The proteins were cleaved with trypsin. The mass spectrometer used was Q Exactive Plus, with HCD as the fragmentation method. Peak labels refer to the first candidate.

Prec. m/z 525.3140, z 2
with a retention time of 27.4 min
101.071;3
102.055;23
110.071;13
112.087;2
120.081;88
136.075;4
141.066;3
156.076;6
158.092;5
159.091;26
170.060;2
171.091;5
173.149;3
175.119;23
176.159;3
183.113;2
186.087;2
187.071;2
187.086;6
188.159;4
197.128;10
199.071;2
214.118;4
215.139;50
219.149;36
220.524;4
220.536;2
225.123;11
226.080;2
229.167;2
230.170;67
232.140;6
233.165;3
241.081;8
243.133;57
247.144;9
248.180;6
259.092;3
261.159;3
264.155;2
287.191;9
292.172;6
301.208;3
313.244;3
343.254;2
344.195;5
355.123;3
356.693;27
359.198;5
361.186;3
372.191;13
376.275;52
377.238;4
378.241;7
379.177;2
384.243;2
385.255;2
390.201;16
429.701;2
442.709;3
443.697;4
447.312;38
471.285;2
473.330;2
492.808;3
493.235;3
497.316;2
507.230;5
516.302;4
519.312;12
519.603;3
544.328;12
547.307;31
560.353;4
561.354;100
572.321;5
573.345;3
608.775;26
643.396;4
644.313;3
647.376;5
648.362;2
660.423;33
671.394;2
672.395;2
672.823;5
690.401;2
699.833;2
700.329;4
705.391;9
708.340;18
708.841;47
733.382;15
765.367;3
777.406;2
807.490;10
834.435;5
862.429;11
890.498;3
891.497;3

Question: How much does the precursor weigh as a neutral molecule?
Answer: Using (m/z − 1.00728) × 2, the mass is 1048.613 Da.

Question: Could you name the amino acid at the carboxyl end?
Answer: The residue is lysine (K).

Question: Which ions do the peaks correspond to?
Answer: y1 +K(tmt) at 376.275, y2 +A at 447.312, y3 +N at 561.354, y4 +V at 660.423, y5 +F at 807.490, b2 +EL at 243.133, b3 +F at 390.201, y3-17 at 544.328, y4-17 at 643.396, b2-18 at 225.123, b3-18 at 372.191, a1 at 102.055, a2 at 215.139, parent-18^2 at 516.302, internal-NA-28 at 158.092, internal-NA at 186.087, internal-VN at 214.118, internal-FV-28 at 219.149, internal-LF-28 at 233.165, internal-FV at 247.144, internal-LF at 261.159, internal-FVN at 361.186, immonium F at 120.081, cleaved tag at 230.170

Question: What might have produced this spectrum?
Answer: ELFVNAK(tmt) - 95%